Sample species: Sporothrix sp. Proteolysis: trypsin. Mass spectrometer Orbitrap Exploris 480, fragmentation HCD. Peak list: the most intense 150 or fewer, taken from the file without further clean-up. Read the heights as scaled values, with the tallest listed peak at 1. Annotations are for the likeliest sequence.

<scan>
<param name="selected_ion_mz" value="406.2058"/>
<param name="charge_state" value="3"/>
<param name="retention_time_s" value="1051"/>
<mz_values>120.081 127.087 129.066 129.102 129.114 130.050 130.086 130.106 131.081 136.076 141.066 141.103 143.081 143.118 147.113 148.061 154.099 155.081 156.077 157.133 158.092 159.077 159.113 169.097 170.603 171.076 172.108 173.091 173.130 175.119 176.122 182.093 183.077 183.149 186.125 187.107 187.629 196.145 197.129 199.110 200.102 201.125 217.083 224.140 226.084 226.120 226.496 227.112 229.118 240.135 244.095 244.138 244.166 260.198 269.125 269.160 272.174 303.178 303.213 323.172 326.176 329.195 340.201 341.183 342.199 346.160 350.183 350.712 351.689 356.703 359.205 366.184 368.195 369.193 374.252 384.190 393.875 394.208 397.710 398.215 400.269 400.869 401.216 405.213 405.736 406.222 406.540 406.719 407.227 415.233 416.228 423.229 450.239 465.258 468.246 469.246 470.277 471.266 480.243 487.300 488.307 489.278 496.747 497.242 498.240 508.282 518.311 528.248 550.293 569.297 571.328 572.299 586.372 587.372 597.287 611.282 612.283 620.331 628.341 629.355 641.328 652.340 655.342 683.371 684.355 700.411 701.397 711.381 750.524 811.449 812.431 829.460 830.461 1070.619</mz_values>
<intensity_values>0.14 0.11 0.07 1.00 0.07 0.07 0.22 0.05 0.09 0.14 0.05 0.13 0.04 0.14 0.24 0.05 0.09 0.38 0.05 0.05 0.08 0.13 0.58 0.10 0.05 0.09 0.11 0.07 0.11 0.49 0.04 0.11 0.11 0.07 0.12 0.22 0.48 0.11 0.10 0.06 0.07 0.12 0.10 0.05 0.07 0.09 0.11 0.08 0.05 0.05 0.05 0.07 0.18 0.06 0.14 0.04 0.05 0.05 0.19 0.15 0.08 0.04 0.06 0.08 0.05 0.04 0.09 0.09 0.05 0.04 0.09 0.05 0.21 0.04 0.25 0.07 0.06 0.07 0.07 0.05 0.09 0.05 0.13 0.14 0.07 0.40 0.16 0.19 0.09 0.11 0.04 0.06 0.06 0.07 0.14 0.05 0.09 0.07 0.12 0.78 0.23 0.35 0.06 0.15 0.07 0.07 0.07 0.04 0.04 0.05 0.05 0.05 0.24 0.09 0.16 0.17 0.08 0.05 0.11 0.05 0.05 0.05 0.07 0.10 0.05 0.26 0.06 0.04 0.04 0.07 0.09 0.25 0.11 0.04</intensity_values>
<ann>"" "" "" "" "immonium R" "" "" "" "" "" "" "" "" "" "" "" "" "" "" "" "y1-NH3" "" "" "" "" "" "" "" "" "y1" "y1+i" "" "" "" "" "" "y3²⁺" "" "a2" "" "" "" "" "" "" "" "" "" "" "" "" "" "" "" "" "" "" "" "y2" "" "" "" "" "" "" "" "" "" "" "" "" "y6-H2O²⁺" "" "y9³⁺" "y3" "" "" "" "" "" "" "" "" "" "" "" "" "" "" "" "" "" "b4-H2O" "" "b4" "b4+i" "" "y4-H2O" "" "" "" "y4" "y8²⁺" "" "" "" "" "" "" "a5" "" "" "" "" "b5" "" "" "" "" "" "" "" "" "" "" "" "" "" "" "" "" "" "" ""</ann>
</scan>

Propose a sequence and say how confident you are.
- (-17.03)-QLKDEMDAKR, high, 99%